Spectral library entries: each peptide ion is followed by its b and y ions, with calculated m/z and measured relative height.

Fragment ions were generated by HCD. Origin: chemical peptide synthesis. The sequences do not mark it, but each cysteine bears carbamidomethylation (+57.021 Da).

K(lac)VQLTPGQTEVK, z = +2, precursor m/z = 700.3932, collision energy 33
<mz>147.113</mz><i>6</i> [y1]
<mz>246.181</mz><i>6</i> [y2]
<mz>300.192</mz><i>31</i> [b2]
<mz>375.224</mz><i>2</i> [y3]
<mz>379.706</mz><i>3</i> [y7²⁺]
<mz>428.250</mz><i>30</i> [b3]
<mz>476.271</mz><i>10</i> [y4]
<mz>541.334</mz><i>5</i> [b4]
<mz>604.330</mz><i>3</i> [y5]
<mz>642.382</mz><i>3</i> [b5]
<mz>661.352</mz><i>7</i> [y6]
<mz>758.404</mz><i>100</i> [y7]
<mz>859.452</mz><i>41</i> [y8]
<mz>972.536</mz><i>22</i> [y9]
<mz>1100.595</mz><i>30</i> [y10]
<mz>1199.663</mz><i>8</i> [y11]

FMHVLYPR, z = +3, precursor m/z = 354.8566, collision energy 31
<mz>136.589</mz><i>2</i> [y2²⁺]
<mz>175.119</mz><i>51</i> [y1]
<mz>208.591</mz><i>2</i> [b3²⁺]
<mz>258.125</mz><i>1</i> [b4²⁺]
<mz>272.172</mz><i>100</i> [y2]
<mz>314.667</mz><i>6</i> [b5²⁺]
<mz>392.727</mz><i>35</i> [y6²⁺]
<mz>396.199</mz><i>1</i> [b6²⁺]
<mz>416.175</mz><i>49</i> [b3]
<mz>435.235</mz><i>39</i> [y3]
<mz>458.247</mz><i>25</i> [y7²⁺]
<mz>515.244</mz><i>30</i> [b4]
<mz>548.319</mz><i>52</i> [y4]
<mz>628.328</mz><i>11</i> [b5]
<mz>647.388</mz><i>45</i> [y5]
<mz>784.446</mz><i>3</i> [y6]

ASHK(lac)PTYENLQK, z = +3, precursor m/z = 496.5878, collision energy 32
<mz>138.089</mz><i>1</i> [y2²⁺]
<mz>147.113</mz><i>100</i> [y1]
<mz>159.076</mz><i>3</i> [b2]
<mz>248.629</mz><i>6</i> [b4²⁺]
<mz>275.171</mz><i>6</i> [y2]
<mz>296.135</mz><i>9</i> [b3]
<mz>297.156</mz><i>6</i> [b5²⁺]
<mz>347.680</mz><i>12</i> [b6²⁺]
<mz>388.255</mz><i>6</i> [y3]
<mz>502.298</mz><i>22</i> [y4]
<mz>593.304</mz><i>2</i> [b5]
<mz>596.814</mz><i>1</i> [y9²⁺]
<mz>631.341</mz><i>28</i> [y5]
<mz>671.325</mz><i>1</i> [b11²⁺]
<mz>694.352</mz><i>4</i> [b6]
<mz>708.859</mz><i>1</i> [y11²⁺]
<mz>794.404</mz><i>16</i> [y6]
<mz>857.415</mz><i>5</i> [b7]
<mz>895.452</mz><i>1</i> [y7]
<mz>986.458</mz><i>1</i> [b8]
<mz>992.505</mz><i>2</i> [y8]
<mz>1100.501</mz><i>1</i> [b9]

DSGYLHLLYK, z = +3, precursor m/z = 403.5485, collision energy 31
<mz>147.113</mz><i>79</i> [y1]
<mz>203.066</mz><i>38</i> [b2]
<mz>212.134</mz><i>1</i> [y3²⁺]
<mz>260.088</mz><i>1</i> [b3]
<mz>310.176</mz><i>53</i> [y2]
<mz>337.205</mz><i>36</i> [y5²⁺]
<mz>393.747</mz><i>57</i> [y6²⁺]
<mz>423.260</mz><i>29</i> [y3]
<mz>475.279</mz><i>49</i> [y7²⁺]
<mz>503.790</mz><i>100</i> [y8²⁺]
<mz>536.235</mz><i>1</i> [b5]
<mz>536.344</mz><i>36</i> [y4]
<mz>547.306</mz><i>17</i> [y9²⁺]
<mz>673.403</mz><i>72</i> [y5]
<mz>786.378</mz><i>1</i> [b7]
<mz>786.487</mz><i>36</i> [y6]
<mz>899.462</mz><i>1</i> [b8]
<mz>949.551</mz><i>3</i> [y7]
<mz>1006.572</mz><i>1</i> [y8]